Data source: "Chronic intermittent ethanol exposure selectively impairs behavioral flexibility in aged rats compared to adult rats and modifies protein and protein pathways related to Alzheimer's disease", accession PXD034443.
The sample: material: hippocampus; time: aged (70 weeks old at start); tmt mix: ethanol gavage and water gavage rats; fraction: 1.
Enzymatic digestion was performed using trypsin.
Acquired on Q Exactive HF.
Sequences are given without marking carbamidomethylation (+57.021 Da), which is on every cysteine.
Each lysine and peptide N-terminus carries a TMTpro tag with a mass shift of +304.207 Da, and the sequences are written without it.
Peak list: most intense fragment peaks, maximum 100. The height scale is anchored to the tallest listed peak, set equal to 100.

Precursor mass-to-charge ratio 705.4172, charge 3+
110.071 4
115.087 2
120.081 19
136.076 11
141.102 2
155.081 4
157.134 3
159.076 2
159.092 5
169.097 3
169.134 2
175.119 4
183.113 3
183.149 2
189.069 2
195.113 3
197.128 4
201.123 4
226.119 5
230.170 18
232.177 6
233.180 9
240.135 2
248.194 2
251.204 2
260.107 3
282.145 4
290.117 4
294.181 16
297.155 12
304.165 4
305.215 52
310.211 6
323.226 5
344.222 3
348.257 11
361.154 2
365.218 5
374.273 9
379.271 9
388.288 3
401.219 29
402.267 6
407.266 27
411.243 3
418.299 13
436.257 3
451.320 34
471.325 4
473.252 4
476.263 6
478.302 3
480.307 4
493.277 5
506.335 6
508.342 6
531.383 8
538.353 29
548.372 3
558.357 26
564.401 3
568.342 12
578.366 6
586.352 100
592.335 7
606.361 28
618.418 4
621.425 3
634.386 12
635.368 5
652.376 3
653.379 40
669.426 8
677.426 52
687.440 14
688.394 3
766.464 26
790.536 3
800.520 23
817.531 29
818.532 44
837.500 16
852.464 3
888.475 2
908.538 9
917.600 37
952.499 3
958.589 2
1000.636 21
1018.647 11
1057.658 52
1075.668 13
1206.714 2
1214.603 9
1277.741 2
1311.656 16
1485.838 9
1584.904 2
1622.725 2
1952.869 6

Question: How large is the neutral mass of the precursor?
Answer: The calculation (m/z − 1.00728) × 3 returns 2113.230 Da.

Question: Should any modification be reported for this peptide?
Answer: No reportable modification.

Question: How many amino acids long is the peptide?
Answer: 15 residues in total.

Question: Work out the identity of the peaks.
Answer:
1057.66 → b8-H2O
305.22 → cleaved tag
818.53 → b5
653.38 → y3
917.60 → b6
451.32 → y1
538.35 → y2
766.46 → y4
800.52 → b5-H2O
1000.64 → b7-H2O
837.50 → y5
687.44 → b4-H2O
418.30 → b1
1075.67 → b8
1018.65 → b7
908.54 → y6
531.38 → b2
635.37 → y3-H2O
618.42 → b3
290.12 → TGM internal
260.11 → GMA internal
790.54 → a5
361.15 → TGMA internal
1277.74 → b10
1206.71 → b9

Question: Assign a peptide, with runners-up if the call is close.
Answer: IISSLVTGMAALDSK, 0.99

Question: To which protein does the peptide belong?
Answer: Excitatory amino acid transporter 1 (Slc1a3, P24942), residues 100 to 114.

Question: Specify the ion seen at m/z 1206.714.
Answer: m/z 1206.714 is due to b9, that is, the first 9 residues (IISSLVTGM), charge 1+.